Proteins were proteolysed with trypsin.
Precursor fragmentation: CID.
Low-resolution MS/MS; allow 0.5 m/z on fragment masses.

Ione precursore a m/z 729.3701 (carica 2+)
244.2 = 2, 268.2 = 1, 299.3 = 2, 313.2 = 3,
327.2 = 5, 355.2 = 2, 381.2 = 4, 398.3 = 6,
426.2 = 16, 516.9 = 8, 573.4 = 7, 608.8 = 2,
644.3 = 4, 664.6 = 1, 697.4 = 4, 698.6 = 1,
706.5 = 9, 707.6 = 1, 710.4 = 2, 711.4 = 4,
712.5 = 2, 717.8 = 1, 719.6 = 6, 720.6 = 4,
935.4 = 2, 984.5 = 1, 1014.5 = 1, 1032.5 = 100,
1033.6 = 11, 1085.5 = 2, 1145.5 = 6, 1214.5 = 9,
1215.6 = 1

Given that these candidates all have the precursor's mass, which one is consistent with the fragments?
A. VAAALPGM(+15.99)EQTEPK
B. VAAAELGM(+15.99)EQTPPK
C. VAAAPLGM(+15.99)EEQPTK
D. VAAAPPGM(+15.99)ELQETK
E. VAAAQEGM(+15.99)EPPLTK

Choice A (VAAALPGM(+15.99)EQTEPK). Ion matches (b and y): 13 for A, 7 for B, 6 for C, 6 for D and 5 for E.

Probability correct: 99%
Annotation:
1032.5  y9
426.2  b5
1033.6  y9 M+1
1214.5  b12
516.9  y9++
573.4  y10++
398.3  a5
1145.5  y10
644.3  y12++
313.2  b4
244.2  y2
355.2  y3-H2O
608.8  y11++
1085.5  b11
1014.5  y9-H2O
1215.6  b12 M+1
984.5  b10